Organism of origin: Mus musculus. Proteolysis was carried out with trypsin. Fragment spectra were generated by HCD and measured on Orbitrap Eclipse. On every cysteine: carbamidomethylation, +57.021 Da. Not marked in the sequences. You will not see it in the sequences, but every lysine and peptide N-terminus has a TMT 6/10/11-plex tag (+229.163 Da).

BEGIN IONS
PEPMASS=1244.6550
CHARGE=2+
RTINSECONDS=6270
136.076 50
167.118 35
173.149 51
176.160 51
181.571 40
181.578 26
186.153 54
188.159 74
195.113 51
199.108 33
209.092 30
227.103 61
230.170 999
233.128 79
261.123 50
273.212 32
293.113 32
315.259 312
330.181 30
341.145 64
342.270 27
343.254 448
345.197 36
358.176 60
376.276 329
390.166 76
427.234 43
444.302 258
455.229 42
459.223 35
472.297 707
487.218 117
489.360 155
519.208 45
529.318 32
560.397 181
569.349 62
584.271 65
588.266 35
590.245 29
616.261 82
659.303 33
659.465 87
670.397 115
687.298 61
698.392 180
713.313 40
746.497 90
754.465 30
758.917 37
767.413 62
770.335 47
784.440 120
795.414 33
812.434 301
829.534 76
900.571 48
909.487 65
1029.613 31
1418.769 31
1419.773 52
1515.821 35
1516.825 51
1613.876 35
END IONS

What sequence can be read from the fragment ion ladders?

The 2+ precursor at m/z 1244.6550 corresponds to a neutral mass of 2487.295 Da.

y-ion ladder, read starting at the C-terminus, from H2O plus a proton (19.018):
y1 376.276: +357.258 = K(+229.16)
y2 489.360: +113.084 = L/I
y3 560.397: +71.037 = A
y4 659.465: +99.068 = V
y5 746.497: +87.032 = S
Spacing between the final y ion and MH+: 1741.81 = a stretch of undetermined residues

Reading from the N-terminal end, the b series starts at a proton (1.007):
b1 343.254: +342.247 = L/I with the terminal +229.16
b2 472.297: +129.043 = E
b3 569.349: +97.052 = P
b4 698.392: +129.043 = E
b5 812.434: +114.042 = N
b6 909.487: +97.053 = P

Joining the ladders at b 909.487 and y 746.497: 833.33 = a stretch of undetermined residues

From these steps alone: LEPENP{833.33}SVALK. L stands for leucine or isoleucine, which have the same mass.

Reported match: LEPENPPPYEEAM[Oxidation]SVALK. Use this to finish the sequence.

833.33 = PPYEEAM[Oxidation] (calculated 833.327)
Calculated mass 2487.297 Da; observed 2487.295 Da.

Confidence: 0.99
Explained peaks:
ion	m/z
imm Y	136.076
internal PP-CO	167.118
internal PP	195.113
internal EP-CO	199.108
internal EP-H2O	209.092
internal EP	227.103
tag ion	230.170
internal PY-CO	233.128
internal PY	261.123
internal YE	293.113
a(1)	315.259
internal PEN	341.145
b(1)	343.254
internal PPY	358.176
y(1)	376.276
internal PYE	390.166
a(2)	444.302
internal PPPY	455.229
b(2)	472.297
internal PPYE	487.218
y(2)	489.360
internal PYEE	519.208
y(3)	560.397
b(3)	569.349
internal PPPYE	584.271
internal PYEEA	590.245
internal PPYEE	616.261
y(4)	659.465
a(4)	670.397
internal PPYEEA	687.298
b(4)	698.392
internal PPPYEE	713.313
y(5)	746.497
a(5)	784.440
b(5)-NH3	795.414
b(5)	812.434
y(6)-CH4SO	829.534
y(7)-CH4SO	900.571
b(6)	909.487
y(8)-CH4SO	1029.613
y(11)-CH4SO	1418.769
y(11)-CH4SO iso1	1419.773
y(12)-CH4SO	1515.821
y(12)-CH4SO iso1	1516.825